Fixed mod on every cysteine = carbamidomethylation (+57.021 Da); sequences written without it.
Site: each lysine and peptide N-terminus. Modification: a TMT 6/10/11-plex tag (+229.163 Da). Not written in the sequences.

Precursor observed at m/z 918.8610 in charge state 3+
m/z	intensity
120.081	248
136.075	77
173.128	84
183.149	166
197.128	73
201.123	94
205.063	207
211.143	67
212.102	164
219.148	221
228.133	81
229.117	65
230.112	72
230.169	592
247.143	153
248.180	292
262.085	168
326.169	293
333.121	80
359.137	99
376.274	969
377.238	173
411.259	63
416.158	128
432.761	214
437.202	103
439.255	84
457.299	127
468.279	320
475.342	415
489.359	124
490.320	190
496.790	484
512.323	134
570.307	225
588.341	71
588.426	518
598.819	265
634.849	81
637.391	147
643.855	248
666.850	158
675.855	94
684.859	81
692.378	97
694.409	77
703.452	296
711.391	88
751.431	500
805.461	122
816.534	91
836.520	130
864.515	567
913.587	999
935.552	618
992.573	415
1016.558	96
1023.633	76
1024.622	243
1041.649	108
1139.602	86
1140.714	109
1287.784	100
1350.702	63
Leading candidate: FLFGGLAGM(ox)GATVFVQPLDLVK, 0.99
Calculated monoisotopic mass: 2753.5596 Da
Intensity explained: 74%
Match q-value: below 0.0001
Protein: Mitochondrial 2-oxoglutarate/malate carrier protein (Slc25a11, Q9CR62)
Location: 25-46
Observed mass: 2753.561 Da
Marked peaks:
| m/z | ion |
|---|---|
| 120.081 | imm(F) |
| 173.128 | int. TV-CO |
| 183.149 | int. PL-CO |
| 201.123 | int. TV |
| 205.063 | int. GM(ox) |
| 211.143 | int. PL |
| 212.102 | int. GAT-H2O |
| 219.148 | int. VF-CO |
| 228.133 | int. VQ |
| 229.117 | int. LD |
| 230.112 | int. GAT |
| 230.169 | tag ion |
| 247.143 | int. VF |
| 262.085 | int. GM(ox)G |
| 326.169 | int. PLD |
| 333.121 | int. AGM(ox)G |
| 376.274 | y1 |
| 377.238 | b1 |
| 439.255 | int. PLDL |
| 457.299 | y6²⁺ |
| 475.342 | y2 |
| 490.320 | b2 |
| 512.323 | y7-H2O²⁺ |
| 588.426 | y3 |
| 637.391 | b3 |
| 694.409 | b4 |
| 703.452 | y4 |
| 751.431 | b5 |
| 816.534 | y5 |
| 836.520 | a6 |
| 864.515 | b6 |
| 913.587 | y6 |
| 935.552 | b7 |
| 992.573 | b8 |
| 1023.633 | y7-H2O |
| 1024.622 | y7-NH3 |
| 1041.649 | y7 |
| 1139.602 | b9 |
| 1140.714 | y8 |
| 1287.784 | y9 |
| 1350.702 | b12-H2O |

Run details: The sample derives from Mus musculus. Sample details: material: CD4+ T cell blasts; extract: streptavidin affinity purification; mixed: p110δ-AviTag vs control pull-down, unstimulated vs TCR-stimulated. Digest: trypsin. Acquired on Q Exactive Plus with HCD.